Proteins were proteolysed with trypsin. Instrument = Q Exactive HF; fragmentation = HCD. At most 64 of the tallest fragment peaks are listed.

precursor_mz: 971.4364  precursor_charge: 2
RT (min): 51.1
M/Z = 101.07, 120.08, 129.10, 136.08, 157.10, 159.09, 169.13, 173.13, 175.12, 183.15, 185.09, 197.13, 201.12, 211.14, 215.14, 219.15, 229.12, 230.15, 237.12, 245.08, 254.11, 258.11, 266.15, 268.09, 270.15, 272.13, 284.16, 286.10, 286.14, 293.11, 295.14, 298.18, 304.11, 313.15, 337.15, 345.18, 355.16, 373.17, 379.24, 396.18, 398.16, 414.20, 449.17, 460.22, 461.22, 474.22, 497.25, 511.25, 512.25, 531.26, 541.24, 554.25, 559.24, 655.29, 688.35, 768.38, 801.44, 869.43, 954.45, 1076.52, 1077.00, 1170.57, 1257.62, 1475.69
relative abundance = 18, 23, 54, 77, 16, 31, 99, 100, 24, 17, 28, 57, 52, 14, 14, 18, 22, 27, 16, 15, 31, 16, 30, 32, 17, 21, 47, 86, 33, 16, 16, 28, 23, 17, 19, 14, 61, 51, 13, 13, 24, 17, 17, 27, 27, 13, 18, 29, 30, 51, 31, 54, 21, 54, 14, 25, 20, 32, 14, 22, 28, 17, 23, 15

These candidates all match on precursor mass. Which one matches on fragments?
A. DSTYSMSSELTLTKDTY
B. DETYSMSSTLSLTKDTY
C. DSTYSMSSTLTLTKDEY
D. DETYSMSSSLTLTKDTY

Candidate C. b and y ions that find a matching peak: 4 for A, 1 for B, 8 for C and 1 for D.

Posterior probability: 0.99
Annotation: 554.25 is y4 | 655.29 is y5 | 768.38 is y6 | 869.43 is y7 | 1170.57 is y10 | 1257.62 is y11 | 1475.69 is y13 | 304.11 is b3 | 293.11 is y2-H2O | 286.10 is b3-H2O | 449.17 is b4-H2O | 345.18 is int TKD | 355.16 is int KDE-H2O | 373.17 is int KDE | 474.22 is int TKDE | 136.08 is Imm-Y